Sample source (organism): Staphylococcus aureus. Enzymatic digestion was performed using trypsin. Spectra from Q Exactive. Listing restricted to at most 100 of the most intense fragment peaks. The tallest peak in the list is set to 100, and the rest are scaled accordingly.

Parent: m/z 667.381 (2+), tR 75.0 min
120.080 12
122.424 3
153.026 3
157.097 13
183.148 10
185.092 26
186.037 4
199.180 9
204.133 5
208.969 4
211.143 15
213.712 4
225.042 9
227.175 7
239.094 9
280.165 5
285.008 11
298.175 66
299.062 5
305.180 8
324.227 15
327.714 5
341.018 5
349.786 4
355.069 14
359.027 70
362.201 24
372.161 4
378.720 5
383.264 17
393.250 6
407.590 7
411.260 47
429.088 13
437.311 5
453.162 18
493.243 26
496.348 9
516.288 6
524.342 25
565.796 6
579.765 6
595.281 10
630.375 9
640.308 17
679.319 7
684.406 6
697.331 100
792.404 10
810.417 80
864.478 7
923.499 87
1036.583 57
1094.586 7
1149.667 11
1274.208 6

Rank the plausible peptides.
SPIILIGFMGTGK - secure

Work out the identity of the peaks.
697.331 y(7), 923.499 y(9), 810.417 y(8), 298.175 b(3), 1036.583 y(10), 411.260 b(4), 493.243 y(5), 185.092 b(2), 524.342 b(5), 362.201 y(4), 640.308 y(6), 383.264 a(4), 211.143 int PI, 324.227 int PII, 157.097 a(2), 120.080 imm. F, 1149.667 y(11), 183.148 int PI-CO, 792.404 y(8)-H2O, 496.348 a(5), 199.180 int II-CO, 305.180 y(3), 227.175 int II, 679.319 y(7)-H2O, 393.250 b(4)-H2O, 437.311 int PIIL, 280.165 b(3)-H2O, 204.133 y(2)

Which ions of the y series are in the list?
y2, y3, y4, y5, y6, y7, y8, y9, y10 and y11.

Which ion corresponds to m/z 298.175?
m/z 298.175 is b(3): the first 3 residues (SPI), charge 1+.

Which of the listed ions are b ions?
b2, b3, b4 and b5.

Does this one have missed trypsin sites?
Count: 0.